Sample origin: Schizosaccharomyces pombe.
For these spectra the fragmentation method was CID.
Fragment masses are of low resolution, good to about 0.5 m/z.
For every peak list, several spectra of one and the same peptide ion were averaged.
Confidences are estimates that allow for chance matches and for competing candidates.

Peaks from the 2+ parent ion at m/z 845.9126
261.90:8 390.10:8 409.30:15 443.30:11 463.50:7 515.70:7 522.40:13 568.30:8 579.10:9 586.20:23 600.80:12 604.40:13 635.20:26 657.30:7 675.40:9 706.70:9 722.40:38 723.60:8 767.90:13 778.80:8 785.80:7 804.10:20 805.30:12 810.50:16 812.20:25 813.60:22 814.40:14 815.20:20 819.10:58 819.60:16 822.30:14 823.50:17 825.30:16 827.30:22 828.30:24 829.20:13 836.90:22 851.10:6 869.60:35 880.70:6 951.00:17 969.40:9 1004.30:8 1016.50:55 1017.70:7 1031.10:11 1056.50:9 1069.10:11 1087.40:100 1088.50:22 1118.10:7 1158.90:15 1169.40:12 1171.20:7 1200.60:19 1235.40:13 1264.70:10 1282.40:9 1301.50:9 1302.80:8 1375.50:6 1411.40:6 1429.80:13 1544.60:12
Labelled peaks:
- 390.10: b3
- 409.30: y3
- 522.40: y4
- 586.20: b5-H2O
- 600.80: y10 2+
- 604.40: b5
- 635.20: y5
- 657.30: b6-H2O
- 675.40: b6
- 722.40: y6
- 723.60: y6 isotope
- 822.30: b7
- 836.90: parent-H2O 2+
- 869.60: y7
- 969.40: b8
- 1016.50: y8
- 1056.50: b9
- 1087.40: y9
- 1088.50: y9 isotope
- 1169.40: b10
- 1200.60: y10
- 1264.70: b11-H2O
- 1301.50: y11
- 1429.80: y12 or b12
- 1544.60: b13
Peptide: TC[+57.0215]QTIAFFSLLM[+15.9949]DK (99%)
Modifications: carbamidomethylation on C2 and oxidation on M12
Molecular formula: C75H119N17O23S2
Bond coverage: 10 of 13
Protein's organism: Schizosaccharomyces pombe
Residues whose order the peaks leave open: T1-Q3, M12-D13